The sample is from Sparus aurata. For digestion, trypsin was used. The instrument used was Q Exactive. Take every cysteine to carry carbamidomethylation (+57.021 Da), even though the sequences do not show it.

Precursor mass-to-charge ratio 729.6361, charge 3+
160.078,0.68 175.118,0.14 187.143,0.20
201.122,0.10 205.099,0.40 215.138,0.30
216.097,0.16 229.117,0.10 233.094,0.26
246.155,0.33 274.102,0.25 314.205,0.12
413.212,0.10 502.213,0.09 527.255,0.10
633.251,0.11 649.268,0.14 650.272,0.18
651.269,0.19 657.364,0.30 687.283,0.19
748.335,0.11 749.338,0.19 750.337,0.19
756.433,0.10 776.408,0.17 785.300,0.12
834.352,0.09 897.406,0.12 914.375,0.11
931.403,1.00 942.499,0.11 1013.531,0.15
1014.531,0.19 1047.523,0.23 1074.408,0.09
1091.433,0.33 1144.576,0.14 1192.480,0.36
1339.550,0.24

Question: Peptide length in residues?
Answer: Peptide length = 18 residues.

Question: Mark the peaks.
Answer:
413.212,y(3) +HEK
527.255,y(4) +N
687.283,y(5) +C
834.352,y(6) +F
931.403,y(7) +P
1091.433,y(8) +C
1192.480,y(9) +T
1339.550,y(10) +F
233.094,b(2) +MT
633.251,b(6)
914.375,y(7)-NH3
1074.408,y(8)-NH3
205.099,a(2)
274.102,internal TGD
785.300,internal PFCNHE

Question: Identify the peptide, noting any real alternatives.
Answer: MTGDLDSQFTCPFCNHEK, 0.99

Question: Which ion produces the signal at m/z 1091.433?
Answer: It is y(8) at m/z 1091.433: the last 8 residues (CPFCNHEK), charge 1+.

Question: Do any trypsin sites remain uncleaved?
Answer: Missed sites: 0.

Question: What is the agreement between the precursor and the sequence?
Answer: Against the calculated m/z of 729.6362, the error is -0.1 ppm.